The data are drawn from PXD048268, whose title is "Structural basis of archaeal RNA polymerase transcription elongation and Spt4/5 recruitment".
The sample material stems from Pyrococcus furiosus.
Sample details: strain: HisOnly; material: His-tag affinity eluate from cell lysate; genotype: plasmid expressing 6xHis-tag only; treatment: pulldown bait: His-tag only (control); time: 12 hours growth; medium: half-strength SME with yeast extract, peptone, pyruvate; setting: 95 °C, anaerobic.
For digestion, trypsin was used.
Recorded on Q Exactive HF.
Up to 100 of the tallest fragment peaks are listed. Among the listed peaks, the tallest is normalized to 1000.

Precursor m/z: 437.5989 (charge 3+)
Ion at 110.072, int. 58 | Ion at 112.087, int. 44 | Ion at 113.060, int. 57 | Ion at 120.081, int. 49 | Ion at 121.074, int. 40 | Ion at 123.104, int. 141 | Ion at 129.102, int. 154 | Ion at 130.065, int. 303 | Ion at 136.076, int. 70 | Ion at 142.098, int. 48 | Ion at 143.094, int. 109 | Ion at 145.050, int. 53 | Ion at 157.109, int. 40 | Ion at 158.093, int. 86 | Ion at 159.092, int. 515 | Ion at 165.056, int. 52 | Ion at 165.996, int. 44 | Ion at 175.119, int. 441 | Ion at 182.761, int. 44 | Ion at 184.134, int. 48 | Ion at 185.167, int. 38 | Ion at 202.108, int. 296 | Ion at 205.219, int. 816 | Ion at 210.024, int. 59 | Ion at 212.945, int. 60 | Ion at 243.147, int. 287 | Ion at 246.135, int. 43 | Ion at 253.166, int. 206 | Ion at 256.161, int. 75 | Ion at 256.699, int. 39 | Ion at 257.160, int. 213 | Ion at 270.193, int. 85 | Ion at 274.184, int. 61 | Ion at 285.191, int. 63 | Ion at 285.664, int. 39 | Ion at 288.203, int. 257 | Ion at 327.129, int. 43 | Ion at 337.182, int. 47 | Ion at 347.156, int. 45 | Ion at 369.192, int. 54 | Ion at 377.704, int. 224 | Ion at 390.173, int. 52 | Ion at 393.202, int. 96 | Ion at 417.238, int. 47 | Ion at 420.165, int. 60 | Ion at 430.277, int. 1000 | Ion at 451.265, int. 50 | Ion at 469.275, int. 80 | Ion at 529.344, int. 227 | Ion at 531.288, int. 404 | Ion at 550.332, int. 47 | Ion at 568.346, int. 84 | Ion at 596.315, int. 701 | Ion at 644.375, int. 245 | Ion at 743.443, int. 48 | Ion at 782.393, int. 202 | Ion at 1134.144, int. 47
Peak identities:
| m/z | ion |
|---|---|
| 112.087 | Imm-R-NH3 |
| 157.109 | y1-H2O |
| 158.093 | y1-NH3 |
| 175.119 | y1 |
| 270.193 | y2-H2O |
| 285.191 | b3 |
| 288.203 | y2 |
| 417.238 | y3 |
| 451.265 | b5-H2O |
| 469.275 | b5 |
| 531.288 | y4 |
| 550.332 | b6-H2O |
| 568.346 | b6 |
| 644.375 | y5 |
| 743.443 | y6 |
What it could be: {"GKVPSVVINELR": "99%"}
Modified residues: none | Molecular formula: C58H103N17O17 | Calculated mass: 1309.7718 Da | Share of listed intensity explained: 23% | Bond coverage: 8 of 11 | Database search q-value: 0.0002 | From protein: Flagellar protein D (PFDSM3638_01630, A0A5C0XN99) | Species: Pyrococcus furiosus | Neutral mass: 1309.775 Da | Order not fixed by the main ion series: G1-V3, P4-S5